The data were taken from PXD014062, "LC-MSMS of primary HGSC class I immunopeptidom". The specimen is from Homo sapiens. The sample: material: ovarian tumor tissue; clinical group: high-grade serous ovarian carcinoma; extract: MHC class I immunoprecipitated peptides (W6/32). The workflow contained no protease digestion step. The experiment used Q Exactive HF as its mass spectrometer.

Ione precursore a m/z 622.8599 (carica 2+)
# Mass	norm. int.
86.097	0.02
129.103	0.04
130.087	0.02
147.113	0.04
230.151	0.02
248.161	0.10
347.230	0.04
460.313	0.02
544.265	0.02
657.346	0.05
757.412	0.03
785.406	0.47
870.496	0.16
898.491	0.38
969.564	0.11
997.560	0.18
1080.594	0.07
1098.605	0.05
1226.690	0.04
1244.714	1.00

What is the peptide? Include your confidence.
RSYHLQIVTK
Match probability: 99%

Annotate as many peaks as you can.
mz,ion
86.10,L/I immonium
129.10,y1-H2O
130.09,y1-NH3
147.11,y1
230.15,y2-H2O
248.16,y2
347.23,y3
460.31,y4
544.27,b4
657.35,b5
757.41,a6
785.41,b6
870.50,a7
898.49,b7
969.56,a8
997.56,b8
1080.59,b9-H2O
1098.61,b9
1244.71,precursor

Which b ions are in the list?
b4, b5, b6, b7, b8 and b9.

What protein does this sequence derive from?
Indoleamine 2,3-dioxygenase 1 (IDO1, P14902), residues 343 to 352.

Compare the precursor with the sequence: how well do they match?
That is an error of +1.2 ppm, since the calculated m/z is 622.8591.

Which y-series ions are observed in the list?
y1, y2, y3 and y4.